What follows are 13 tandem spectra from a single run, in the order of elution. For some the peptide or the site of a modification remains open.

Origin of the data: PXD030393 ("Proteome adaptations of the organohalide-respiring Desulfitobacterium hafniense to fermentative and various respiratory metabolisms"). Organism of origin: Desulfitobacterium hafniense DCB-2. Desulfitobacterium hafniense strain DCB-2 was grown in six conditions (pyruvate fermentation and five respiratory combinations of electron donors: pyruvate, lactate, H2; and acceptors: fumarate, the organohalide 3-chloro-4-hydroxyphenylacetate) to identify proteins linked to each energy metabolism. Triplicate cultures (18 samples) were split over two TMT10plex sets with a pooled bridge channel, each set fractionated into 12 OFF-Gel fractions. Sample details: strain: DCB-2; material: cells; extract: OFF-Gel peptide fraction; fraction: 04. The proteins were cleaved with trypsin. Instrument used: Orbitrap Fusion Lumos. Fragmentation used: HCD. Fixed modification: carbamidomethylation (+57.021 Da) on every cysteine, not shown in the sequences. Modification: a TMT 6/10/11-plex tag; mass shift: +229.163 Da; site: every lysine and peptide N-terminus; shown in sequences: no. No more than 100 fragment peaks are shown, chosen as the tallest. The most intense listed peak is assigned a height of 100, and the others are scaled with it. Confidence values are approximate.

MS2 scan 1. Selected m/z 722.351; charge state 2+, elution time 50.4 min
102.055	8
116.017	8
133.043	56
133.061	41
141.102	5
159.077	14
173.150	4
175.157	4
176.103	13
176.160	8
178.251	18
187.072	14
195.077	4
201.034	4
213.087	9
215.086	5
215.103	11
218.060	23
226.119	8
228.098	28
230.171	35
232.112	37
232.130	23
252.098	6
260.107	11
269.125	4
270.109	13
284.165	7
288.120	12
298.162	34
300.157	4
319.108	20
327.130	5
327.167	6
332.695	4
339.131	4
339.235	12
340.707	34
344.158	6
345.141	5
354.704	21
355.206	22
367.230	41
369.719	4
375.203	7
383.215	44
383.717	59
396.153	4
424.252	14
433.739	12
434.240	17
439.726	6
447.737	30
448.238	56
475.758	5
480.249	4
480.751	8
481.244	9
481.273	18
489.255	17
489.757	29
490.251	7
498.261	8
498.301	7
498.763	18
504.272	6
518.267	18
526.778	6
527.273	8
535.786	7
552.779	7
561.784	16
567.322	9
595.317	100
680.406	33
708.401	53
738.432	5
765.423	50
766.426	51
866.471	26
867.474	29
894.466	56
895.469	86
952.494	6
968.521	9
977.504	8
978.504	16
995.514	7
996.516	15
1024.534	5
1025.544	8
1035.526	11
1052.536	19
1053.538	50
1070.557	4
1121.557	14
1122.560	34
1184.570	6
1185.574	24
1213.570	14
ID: HGGNLGETGCVN (99%)
Backbone bonds with an ion: 11 of 11
Cleavage: one end was not made by the enzyme
Explained peaks: y1 = 133.061 | y2 = 232.130 | b1 = 367.230 | b2 = 424.252 | b3 = 481.273 | b4 = 595.317 | b5 = 708.401 | b6 = 765.423 | b6 2+ = 383.215 | b7 = 894.466 | b7 2+ = 447.737 | b8 = 995.514 | b8 2+ = 498.261 | b9 = 1052.536 | y2-NH3 = 215.103 | b8-H2O = 977.504 | b8-H2O 2+ = 489.255 | a1 = 339.235 | a4 = 567.322 | a5 = 680.406 | a7 = 866.471 | a9 = 1024.534 | int(GET-H2O) = 270.109 | int(GET) = 288.120 | int(LGE) = 300.157 | int(TGC) = 319.108 | int(GETG) = 345.141 | immonium E = 102.055 | immonium C(cam) = 133.043 | tag ion = 230.171

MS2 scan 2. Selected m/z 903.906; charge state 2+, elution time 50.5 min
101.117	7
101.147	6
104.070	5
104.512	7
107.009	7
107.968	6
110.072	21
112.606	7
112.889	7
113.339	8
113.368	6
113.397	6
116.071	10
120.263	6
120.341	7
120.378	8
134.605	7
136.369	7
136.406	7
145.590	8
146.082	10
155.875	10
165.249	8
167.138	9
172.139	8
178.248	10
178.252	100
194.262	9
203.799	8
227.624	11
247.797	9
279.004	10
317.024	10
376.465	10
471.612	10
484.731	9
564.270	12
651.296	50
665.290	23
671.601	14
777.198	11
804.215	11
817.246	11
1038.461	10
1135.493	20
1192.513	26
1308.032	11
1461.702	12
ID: SSCSPGGTGDGHLM[+15.9949]AQ (60%)
Explained peaks: b3 = 564.270 | b4 = 651.296 | b10 = 1135.493 | b11 = 1192.513 | b12 2+ = 665.290 | immonium H = 110.072

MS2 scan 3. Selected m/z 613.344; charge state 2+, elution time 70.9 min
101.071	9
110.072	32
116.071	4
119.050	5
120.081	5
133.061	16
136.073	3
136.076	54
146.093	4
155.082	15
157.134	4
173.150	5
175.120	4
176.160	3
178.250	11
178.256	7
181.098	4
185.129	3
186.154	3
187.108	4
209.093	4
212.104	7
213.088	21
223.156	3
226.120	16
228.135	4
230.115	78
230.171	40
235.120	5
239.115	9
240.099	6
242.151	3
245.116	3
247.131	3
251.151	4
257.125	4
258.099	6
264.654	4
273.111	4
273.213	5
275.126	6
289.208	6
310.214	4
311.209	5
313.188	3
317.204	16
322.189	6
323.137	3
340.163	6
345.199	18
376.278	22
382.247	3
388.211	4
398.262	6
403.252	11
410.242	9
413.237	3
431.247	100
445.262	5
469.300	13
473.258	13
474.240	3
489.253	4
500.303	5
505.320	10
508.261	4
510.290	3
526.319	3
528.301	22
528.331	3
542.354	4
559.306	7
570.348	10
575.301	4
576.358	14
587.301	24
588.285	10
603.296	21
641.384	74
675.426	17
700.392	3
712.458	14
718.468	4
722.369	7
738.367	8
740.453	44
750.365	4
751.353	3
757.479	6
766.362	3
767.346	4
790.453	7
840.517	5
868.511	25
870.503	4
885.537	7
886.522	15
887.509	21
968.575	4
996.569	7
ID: SNPLVQQPN (99%)
Backbone bonds with an ion: 8 of 8
Cleavage: one end was not made by the enzyme
Explained peaks: y1 = 133.061 | y2 = 230.115 | b1 = 317.204 | b2 = 431.247 | b3 = 528.301 | b4 = 641.384 | b5 = 740.453 | b6 = 868.511 | b7 = 996.569 | y2-H2O = 212.104 | y2-NH3 = 213.088 | y3-H2O = 340.163 | b2-H2O = 413.237 | b3-H2O = 510.290 | a1 = 289.208 | a2 = 403.252 | a3 = 500.303 | a5 = 712.458 | a6 = 840.517 | a7 = 968.575 | int(PLV) = 310.214 | immonium Q = 101.071 | tag ion = 230.171

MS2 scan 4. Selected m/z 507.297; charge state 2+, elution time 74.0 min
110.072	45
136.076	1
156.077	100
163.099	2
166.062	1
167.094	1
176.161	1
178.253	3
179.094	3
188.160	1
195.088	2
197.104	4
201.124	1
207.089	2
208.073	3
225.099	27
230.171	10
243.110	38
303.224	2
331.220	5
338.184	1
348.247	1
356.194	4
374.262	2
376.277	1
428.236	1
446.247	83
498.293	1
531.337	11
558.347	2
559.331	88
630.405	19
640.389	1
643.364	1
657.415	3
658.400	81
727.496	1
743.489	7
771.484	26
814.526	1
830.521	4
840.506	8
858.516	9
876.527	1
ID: TDLVLSH (99%)
Backbone bonds with an ion: 6 of 6
Cleavage: one end was not made by the enzyme
Explained peaks: y1 = 156.077 | y2 = 243.110 | y3 = 356.194 | b1 = 331.220 | b2 = 446.247 | b3 = 559.331 | b4 = 658.400 | b5 = 771.484 | b6 = 858.516 | y2-H2O = 225.099 | y3-H2O = 338.184 | b2-H2O = 428.236 | b4-H2O = 640.389 | b6-H2O = 840.506 | a1 = 303.224 | a3 = 531.337 | a4 = 630.405 | a5 = 743.489 | a6 = 830.521 | p-H2O 2+ = 498.293 | int(LS) = 201.124 | immonium H = 110.072 | tag ion = 230.171

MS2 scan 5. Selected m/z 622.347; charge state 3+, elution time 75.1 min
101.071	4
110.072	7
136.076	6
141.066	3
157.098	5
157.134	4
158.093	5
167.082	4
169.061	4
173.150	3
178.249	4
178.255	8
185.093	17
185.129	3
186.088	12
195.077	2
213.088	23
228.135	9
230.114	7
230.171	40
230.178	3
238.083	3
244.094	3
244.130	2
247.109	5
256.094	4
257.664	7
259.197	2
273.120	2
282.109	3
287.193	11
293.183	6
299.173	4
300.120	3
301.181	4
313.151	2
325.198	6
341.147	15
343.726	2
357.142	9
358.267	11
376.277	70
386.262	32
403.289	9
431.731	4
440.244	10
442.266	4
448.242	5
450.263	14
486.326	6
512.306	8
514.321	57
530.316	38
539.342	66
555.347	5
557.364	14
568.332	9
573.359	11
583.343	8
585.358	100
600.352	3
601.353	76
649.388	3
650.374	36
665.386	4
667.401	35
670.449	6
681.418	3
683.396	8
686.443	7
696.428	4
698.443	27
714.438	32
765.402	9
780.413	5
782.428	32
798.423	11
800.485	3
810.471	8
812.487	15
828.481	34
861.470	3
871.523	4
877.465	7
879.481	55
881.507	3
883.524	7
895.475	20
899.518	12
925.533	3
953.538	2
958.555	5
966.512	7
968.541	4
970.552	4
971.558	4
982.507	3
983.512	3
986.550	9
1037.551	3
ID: none found

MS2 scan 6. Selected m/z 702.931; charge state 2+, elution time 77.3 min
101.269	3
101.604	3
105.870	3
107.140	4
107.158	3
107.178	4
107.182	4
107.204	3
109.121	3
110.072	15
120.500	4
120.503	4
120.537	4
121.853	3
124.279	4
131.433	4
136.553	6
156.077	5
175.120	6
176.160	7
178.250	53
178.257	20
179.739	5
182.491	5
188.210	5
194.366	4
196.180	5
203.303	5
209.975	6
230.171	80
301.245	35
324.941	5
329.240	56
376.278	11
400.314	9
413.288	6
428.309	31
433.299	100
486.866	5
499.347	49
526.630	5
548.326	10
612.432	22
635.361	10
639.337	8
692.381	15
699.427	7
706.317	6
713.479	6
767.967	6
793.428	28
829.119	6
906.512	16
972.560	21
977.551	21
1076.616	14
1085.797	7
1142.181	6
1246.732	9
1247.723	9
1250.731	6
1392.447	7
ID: VVAITGSN[+0.9840]GK (99%)
Backbone bonds with an ion: 9 of 9
Explained peaks: y1 = 376.278 | y2 = 433.299 | y3 = 548.326 | y4 = 635.361 | y5 = 692.381 | y6 = 793.428 | y7 = 906.512 | y8 = 977.551 | y9 = 1076.616 | b1 = 329.240 | b2 = 428.309 | b3 = 499.347 | b4 = 612.432 | b5 = 713.479 | b8 = 972.560 | a1 = 301.245 | a2 = 400.314 | tag ion = 230.171

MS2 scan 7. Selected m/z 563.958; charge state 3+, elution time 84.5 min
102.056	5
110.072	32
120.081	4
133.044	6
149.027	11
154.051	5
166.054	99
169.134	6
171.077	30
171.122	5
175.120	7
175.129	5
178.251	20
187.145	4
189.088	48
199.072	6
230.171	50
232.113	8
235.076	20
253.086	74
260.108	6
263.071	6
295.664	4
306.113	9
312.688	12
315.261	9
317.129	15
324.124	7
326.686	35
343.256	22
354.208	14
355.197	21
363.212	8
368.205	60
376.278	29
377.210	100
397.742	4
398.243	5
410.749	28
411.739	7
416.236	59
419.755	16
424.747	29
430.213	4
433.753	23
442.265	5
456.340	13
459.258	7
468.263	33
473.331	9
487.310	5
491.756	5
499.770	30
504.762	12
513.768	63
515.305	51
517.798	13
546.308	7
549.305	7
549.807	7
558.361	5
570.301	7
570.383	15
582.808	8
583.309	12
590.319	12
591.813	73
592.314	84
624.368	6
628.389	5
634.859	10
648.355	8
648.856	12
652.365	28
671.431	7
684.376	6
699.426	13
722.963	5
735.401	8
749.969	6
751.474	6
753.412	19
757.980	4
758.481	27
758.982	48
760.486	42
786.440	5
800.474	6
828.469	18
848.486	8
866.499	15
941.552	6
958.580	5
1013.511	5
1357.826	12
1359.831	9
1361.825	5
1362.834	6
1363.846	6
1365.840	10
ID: ADVHTICVGLAASM[+15.9949] (99%)
Backbone bonds with an ion: 11 of 13
Cleavage: one end was not made by the enzyme
Explained peaks: y1 = 166.054 | y2 = 253.086 | y3 = 324.124 | b2 = 416.236 | b3 = 515.305 | b4 = 652.365 | b4 2+ = 326.686 | b5 = 753.412 | b5 2+ = 377.210 | b6 = 866.499 | b6 2+ = 433.753 | b7 2+ = 513.768 | b9 2+ = 591.813 | b10 2+ = 648.355 | y1-CH4SO = 102.056 | y2-CH4SO = 189.088 | y2-H2O = 235.076 | y3-H2O = 306.113 | b5-H2O = 735.401 | b5-H2O 2+ = 368.205 | b6-H2O = 848.486 | b6-H2O 2+ = 424.747 | b7-H2O 2+ = 504.762 | b9-H2O 2+ = 582.808 | a3 = 487.310 | a4 = 624.368 | int(CV-CO) = 232.113 | int(CV) = 260.108 | int(CVG) = 317.129 | int(ICVG) = 430.213 | immonium H = 110.072 | immonium C(cam) = 133.044 | tag ion = 230.171 | b9 2+ iso1 = 592.314 | b10 2+ iso1 = 648.856

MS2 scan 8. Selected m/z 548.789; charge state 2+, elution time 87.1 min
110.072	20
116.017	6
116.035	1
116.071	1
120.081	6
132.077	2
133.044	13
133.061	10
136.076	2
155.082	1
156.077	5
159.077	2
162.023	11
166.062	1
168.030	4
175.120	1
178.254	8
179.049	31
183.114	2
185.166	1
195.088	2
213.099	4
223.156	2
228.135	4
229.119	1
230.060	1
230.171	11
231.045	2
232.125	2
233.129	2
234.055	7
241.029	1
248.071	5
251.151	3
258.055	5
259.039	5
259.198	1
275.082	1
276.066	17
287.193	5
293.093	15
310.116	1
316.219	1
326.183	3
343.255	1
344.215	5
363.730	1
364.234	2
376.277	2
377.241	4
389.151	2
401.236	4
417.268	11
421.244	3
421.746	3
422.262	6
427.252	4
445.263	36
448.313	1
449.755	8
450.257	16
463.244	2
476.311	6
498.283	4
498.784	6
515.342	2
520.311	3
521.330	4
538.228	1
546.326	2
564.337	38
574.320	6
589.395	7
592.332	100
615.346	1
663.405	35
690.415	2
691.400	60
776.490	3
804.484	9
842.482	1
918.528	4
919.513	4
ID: GGTFVLNC (99%)
Backbone bonds with an ion: 7 of 7
Cleavage: one end was not made by the enzyme
Explained peaks: y1 = 179.049 | y2 = 293.093 | b1 = 287.193 | b2 = 344.215 | b3 = 445.263 | b4 = 592.332 | b5 = 691.400 | b6 = 804.484 | b7 = 918.528 | y2-H2O = 275.082 | y2-NH3 = 276.066 | y3-NH3 = 389.151 | b3-H2O = 427.252 | b4-H2O = 574.320 | a1 = 259.198 | a2 = 316.219 | a3 = 417.268 | a4 = 564.337 | a5 = 663.405 | a6 = 776.490 | int(GT) = 159.077 | int(LN) = 228.135 | immonium F = 120.081 | immonium C(cam) = 133.044 | tag ion = 230.171

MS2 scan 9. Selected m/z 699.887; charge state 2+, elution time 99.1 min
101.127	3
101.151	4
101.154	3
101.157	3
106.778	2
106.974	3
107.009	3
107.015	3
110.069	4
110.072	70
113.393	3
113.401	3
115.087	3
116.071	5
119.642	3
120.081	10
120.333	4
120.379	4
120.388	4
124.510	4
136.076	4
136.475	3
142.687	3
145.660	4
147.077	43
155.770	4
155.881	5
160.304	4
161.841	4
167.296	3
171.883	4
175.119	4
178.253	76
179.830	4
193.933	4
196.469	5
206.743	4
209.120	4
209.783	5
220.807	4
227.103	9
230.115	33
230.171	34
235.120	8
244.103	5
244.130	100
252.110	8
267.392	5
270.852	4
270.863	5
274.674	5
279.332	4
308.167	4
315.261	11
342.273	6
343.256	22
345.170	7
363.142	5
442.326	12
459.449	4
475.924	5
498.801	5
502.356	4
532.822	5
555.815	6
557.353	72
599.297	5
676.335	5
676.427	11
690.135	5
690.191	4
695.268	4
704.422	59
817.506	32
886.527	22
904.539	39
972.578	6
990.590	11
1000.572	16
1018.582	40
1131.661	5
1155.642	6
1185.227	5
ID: IVDFLSNHPQ (99%)
Backbone bonds with an ion: 9 of 9
Cleavage: one end was not made by the enzyme
Explained peaks: y1 = 147.077 | y2 = 244.130 | b1 = 343.256 | b2 = 442.326 | b3 = 557.353 | b4 = 704.422 | b5 = 817.506 | b6 = 904.539 | b7 = 1018.582 | b8 = 1155.642 | y2-NH3 = 227.103 | b6-H2O = 886.527 | b7-H2O = 1000.572 | a1 = 315.261 | a4 = 676.427 | a7 = 990.590 | int(HP) = 235.120 | int(NH) = 252.110 | immonium H = 110.072 | immonium F = 120.081 | tag ion = 230.171

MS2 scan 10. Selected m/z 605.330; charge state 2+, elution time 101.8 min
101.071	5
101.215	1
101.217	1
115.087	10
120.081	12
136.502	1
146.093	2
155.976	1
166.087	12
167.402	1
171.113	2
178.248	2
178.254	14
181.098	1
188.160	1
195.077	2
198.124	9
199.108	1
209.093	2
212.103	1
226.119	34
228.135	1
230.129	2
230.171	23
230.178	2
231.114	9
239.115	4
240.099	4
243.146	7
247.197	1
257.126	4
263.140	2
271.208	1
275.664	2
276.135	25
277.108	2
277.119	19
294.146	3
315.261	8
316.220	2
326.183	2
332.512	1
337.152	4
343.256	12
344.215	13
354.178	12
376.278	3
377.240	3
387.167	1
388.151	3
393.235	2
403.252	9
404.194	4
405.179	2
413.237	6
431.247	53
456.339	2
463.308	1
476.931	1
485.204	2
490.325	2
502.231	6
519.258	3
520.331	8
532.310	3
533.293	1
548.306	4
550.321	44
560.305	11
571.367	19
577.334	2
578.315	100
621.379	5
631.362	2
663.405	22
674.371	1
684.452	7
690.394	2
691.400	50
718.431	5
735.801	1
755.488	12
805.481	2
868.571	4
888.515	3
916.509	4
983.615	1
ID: NSFIPQQF (99%)
Backbone bonds with an ion: 6 of 7
Cleavage: one end was not made by the enzyme
Explained peaks: y1 = 166.087 | y2 = 294.146 | y4 = 519.258 | b1 = 344.215 | b2 = 431.247 | b3 = 578.315 | b4 = 691.400 | b6 = 916.509 | y2-H2O = 276.135 | y2-NH3 = 277.119 | y3-H2O = 404.194 | y3-NH3 = 405.179 | y4-NH3 = 502.231 | b2-H2O = 413.237 | b3-H2O = 560.305 | b4-NH3 = 674.371 | a1 = 316.220 | a2 = 403.252 | a3 = 550.321 | a4 = 663.405 | a6 = 888.515 | int(PQ-CO) = 198.124 | int(PQ) = 226.119 | int(QQ) = 257.126 | int(PQQ) = 354.178 | immonium Q = 101.071 | immonium F = 120.081 | tag ion = 230.171

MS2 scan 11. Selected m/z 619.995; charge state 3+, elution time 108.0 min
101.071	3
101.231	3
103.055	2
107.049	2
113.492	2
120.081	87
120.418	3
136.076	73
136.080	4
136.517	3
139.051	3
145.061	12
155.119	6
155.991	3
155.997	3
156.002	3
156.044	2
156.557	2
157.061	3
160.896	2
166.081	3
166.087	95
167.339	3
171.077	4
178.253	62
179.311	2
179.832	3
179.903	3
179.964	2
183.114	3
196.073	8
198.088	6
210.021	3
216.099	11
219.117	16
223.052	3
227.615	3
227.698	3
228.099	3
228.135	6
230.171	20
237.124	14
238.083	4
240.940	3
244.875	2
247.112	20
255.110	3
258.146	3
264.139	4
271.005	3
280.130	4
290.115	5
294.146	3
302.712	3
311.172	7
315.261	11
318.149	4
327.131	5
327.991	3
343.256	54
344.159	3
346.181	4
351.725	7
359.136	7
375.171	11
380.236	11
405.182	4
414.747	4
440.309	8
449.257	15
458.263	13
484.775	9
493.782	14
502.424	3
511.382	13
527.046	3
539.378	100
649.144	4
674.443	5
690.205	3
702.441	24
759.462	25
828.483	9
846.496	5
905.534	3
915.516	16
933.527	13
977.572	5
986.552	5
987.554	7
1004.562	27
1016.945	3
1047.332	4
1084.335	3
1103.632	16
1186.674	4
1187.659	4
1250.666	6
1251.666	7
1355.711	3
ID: LPVYGSSAVM[+15.9949]VQSGAF (99%)
Backbone bonds with an ion: 13 of 15
Cleavage: one end was not made by the enzyme
Explained peaks: y1 = 166.087 | y2 = 237.124 | y3 = 294.146 | b1 = 343.256 | b2 = 440.309 | b3 = 539.378 | b4 = 702.441 | b5 = 759.462 | b6 = 846.496 | b7 = 933.527 | b8 = 1004.562 | b9 = 1103.632 | b10 = 1250.666 | b6-H2O = 828.483 | b7-H2O = 915.516 | b8-H2O = 986.552 | b10-CH4SO = 1186.674 | a1 = 315.261 | a3 = 511.382 | a4 = 674.443 | a7 = 905.534 | int(GS) = 145.061 | int(QS-H2O) = 198.088 | int(QS) = 216.099 | int(VM[+15.9949]-CO) = 219.117 | int(VQ) = 228.135 | int(VM[+15.9949]) = 247.112 | int(SAV) = 258.146 | int(AVM[+15.9949]) = 318.149 | int(QSGA) = 344.159 | int(VM[+15.9949]V) = 346.181 | int(M[+15.9949]VQ) = 375.171 | int(SAVM[+15.9949]) = 405.182 | immonium Q = 101.071 | immonium F = 120.081 | immonium Y = 136.076 | tag ion = 230.171 | b10 iso1 = 1251.666

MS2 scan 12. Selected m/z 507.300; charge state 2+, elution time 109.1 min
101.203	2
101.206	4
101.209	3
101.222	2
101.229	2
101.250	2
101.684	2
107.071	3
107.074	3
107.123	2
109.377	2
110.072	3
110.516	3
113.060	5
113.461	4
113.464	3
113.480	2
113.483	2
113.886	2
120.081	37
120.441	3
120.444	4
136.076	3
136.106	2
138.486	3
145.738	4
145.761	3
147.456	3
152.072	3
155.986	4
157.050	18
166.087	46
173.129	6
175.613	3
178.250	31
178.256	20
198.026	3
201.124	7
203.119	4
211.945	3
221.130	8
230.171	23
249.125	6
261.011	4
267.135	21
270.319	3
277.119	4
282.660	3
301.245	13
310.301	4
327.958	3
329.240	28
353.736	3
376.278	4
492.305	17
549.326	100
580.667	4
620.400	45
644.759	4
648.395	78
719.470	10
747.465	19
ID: VYGVVTF (98%)
Backbone bonds with an ion: 6 of 6
Cleavage: one end was not made by the enzyme
Explained peaks: y1 = 166.087 | y2 = 267.135 | b1 = 329.240 | b2 = 492.305 | b3 = 549.326 | b4 = 648.395 | b5 = 747.465 | y2-H2O = 249.125 | a1 = 301.245 | a4 = 620.400 | a5 = 719.470 | int(VT-CO) = 173.129 | int(VT) = 201.124 | immonium F = 120.081 | immonium Y = 136.076 | tag ion = 230.171

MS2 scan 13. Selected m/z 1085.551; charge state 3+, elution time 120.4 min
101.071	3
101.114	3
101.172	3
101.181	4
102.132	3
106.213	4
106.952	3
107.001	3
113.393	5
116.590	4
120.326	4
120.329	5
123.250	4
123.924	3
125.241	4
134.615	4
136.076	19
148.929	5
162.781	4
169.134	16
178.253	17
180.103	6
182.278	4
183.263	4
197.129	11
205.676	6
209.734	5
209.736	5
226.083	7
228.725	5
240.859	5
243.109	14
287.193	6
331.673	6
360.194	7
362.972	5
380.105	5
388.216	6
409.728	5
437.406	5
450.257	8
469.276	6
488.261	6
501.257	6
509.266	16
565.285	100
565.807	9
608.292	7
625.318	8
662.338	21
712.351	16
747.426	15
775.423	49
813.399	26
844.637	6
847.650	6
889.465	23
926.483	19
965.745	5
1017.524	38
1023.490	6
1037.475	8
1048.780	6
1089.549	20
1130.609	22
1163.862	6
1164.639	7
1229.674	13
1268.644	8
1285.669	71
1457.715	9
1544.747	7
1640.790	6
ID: GYDPINQLVGYLM[+15.9949]SGDPVYITSHNQAR isolated at M+1 (99%)
Backbone bonds with an ion: 18 of 26
Explained peaks: y4 = 488.261 | y5 = 625.318 | y6 = 712.351 | y7 = 813.399 | y8 = 926.483 | y9 = 1089.549 | y11 = 1285.669 | y13 = 1457.715 | y14 = 1544.747 | b1 = 287.193 | b2 = 450.257 | b3 = 565.285 | b4 = 662.338 | b5 = 775.423 | b6 = 889.465 | b7 = 1017.524 | b8 = 1130.609 | b9 = 1229.674 | y5-NH3 = 608.292 | y11-NH3 = 1268.644 | a5 = 747.426 | int(PV-CO) = 169.134 | int(PV) = 197.129 | int(NQ) = 243.109 | int(PVY) = 360.194 | int(INQL) = 469.276 | immonium Q = 101.071 | immonium Y = 136.076